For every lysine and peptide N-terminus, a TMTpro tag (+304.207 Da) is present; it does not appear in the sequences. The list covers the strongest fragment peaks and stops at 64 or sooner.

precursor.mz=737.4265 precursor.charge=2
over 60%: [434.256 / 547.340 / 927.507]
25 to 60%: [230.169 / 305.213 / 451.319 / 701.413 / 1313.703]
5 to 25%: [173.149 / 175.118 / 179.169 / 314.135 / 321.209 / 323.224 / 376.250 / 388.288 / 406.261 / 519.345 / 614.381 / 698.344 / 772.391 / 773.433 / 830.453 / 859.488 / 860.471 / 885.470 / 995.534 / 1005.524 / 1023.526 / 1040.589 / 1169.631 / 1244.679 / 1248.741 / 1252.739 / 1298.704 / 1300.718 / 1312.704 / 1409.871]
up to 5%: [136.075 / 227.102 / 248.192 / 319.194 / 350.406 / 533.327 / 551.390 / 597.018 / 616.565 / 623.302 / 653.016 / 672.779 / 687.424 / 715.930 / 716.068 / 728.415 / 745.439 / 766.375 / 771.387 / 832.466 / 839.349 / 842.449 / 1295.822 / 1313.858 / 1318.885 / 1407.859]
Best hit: ELPESYK (confidence 99%)
Modifications: only the fixed ones
Elemental formula: C55[13C]14H110N10[15N]4O20
Theoretical neutral mass: 1472.8372 Da
Cleavages seen: 6 of 6
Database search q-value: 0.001
Taxon: Mus musculus
Order not fixed by the main ion series: none
Ions assigned:
451.319: y1
614.381: y2
701.413: y3
830.453: y4
927.507: y5
1040.589: y6
434.256: b1
547.340: b2
773.433: b4
860.471: b5
1023.526: b6
842.449: b5-H2O
1005.524: b6-H2O
406.261: a1
519.345: a2
745.439: a4
832.466: a5
995.534: a6
728.415: precursor-H2O++
227.102: int(PE)
314.135: int(PES)
136.075: immonium Y
305.213: tag ion

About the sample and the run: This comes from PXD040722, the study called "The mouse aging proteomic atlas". Source species: Mus musculus. Proteolysis: trypsin. Instrument = Orbitrap Fusion Lumos.